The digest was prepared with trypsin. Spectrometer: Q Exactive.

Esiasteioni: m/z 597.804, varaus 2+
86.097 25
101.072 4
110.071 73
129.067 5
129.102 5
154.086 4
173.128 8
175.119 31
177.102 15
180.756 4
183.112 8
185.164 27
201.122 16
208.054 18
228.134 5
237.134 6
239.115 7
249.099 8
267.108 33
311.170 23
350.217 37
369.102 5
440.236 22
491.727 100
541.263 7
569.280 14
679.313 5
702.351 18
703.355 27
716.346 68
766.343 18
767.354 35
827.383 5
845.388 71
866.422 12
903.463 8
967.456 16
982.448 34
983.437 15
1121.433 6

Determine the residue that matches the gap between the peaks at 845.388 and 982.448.
A residue mass of 137.059, that of histidine (H), matches the observed gap of 137.060.

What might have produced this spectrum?
IVHEFEAGHR
ID confidence: 99%

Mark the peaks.
491.727 is y_8^2+, 110.071 is Imm-H, 845.388 is y_7, 716.346 is y_6, 350.217 is b_3, 982.448 is y_8, 267.108 is int. HE, 175.119 is y_1, 185.164 is a_2, 86.097 is Imm-L/I, 440.236 is y_4, 569.280 is y_5, 249.099 is int. HE-18, 239.115 is int. HE-28, 541.263 is y_9^2+, 237.134 is int. VH, 827.383 is y_7-18, 129.067 is int. AG, 101.072 is int. AG-28

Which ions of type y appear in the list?
y1, y4, y5, y6, y7, y8 and y9.

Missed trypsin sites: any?
There are none.